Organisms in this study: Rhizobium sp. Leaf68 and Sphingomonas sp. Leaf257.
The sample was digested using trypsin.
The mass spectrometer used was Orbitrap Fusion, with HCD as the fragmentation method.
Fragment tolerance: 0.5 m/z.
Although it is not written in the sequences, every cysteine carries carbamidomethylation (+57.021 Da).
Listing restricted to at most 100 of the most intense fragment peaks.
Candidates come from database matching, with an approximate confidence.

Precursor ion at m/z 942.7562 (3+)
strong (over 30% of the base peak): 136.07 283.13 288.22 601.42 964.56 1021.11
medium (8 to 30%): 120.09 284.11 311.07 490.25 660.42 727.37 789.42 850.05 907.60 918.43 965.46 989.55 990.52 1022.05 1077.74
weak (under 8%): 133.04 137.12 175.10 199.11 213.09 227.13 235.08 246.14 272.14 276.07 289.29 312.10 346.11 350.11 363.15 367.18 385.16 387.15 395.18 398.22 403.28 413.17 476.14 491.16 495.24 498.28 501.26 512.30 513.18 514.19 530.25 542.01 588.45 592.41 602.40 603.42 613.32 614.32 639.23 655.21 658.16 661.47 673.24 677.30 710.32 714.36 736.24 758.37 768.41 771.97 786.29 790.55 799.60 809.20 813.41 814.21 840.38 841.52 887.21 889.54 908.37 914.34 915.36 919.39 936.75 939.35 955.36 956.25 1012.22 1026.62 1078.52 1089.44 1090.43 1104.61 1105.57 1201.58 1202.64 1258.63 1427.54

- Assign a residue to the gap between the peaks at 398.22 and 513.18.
  With a residue mass of 115.03, aspartate (D) matches the gap of 114.96.

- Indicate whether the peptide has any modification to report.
  Negative.

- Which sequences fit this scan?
  YFSDCILNDRDPEPDAEEGLSDLR
Certainty: 0.99
Alternative assignments: none close

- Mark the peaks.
  120.09: imm F | 136.07: imm Y | 175.10: y1 | 283.13: a2 | 288.22: y2 | 311.07: b2 | 398.22: b3 | 403.28: y3 | 490.25: y4 | 491.16: y4 M+1 | 513.18: b4 | 514.19: b4 M+1 | 601.42: y11(2+) | 655.21: b5-H2O | 660.42: y6 | 661.47: y6 M+1 | 673.24: b5 | 714.36: y13(2+) | 786.29: b6 | 789.42: y7 | 790.55: y7 M+1 | 813.41: b13(2+) | 850.05: y15(2+) | 907.60: y16(2+) | 918.43: y8 | 964.56: y17(2+) | 989.55: y9 | 990.52: y9 M+1 | 1021.11: y18(2+) | 1077.74: y19(2+) | 1104.61: y10 | 1105.57: y10 M+1 | 1201.58: y11 | 1202.64: y11 M+1 | 1258.63: y22(2+)

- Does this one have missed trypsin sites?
  The enzyme failed to cut after R10, giving a count of 1.